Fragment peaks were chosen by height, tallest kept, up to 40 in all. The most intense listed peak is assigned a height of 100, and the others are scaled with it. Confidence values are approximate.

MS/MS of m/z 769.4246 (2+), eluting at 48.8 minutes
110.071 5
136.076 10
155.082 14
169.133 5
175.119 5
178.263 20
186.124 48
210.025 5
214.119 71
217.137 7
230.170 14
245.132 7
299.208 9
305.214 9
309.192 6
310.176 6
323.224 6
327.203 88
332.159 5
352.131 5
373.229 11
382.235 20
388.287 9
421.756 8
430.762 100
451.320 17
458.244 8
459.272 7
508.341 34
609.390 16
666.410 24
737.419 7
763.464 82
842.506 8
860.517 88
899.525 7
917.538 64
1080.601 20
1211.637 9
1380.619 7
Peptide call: NVLMYGPPGTGK[TMTpro] (prob. 99%)
Mods: a TMTpro tag on K12
Monoisotopic mass: 1536.8295 Da
Precursor mass error: +3.4 ppm
Explained intensity: 87%
Protein: ATPase family AAA domain-containing protein 3A (Atad3a, Q925I1)
Location: 346-357
Neutral mass: 1536.835 Da
What each peak is:
430.762  y6 2+
860.517  y6
327.203  b3
763.464  y5
214.119  b2
917.538  y7
186.124  a2
508.341  y2
666.410  y4
1080.601  y8
451.320  y1
609.390  y3
155.082  internal GP
136.076  imm Y
1211.637  y9
305.214  whole tag
299.208  a3
458.244  b4
842.506  y6-H2O
421.756  y6-H2O 2+
899.525  y7-H2O
217.137  internal LM-CO
459.272  y7 2+
245.132  internal LM
309.192  b3-H2O
310.176  b3-NH3
352.131  internal MYG

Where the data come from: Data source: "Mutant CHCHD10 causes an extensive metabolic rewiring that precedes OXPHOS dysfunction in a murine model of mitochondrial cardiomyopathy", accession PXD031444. Sample: Mus musculus. Recorded for this sample: material: heart. Cleaved with trypsin. Spectra from Orbitrap Fusion Lumos, fragmentation method HCD.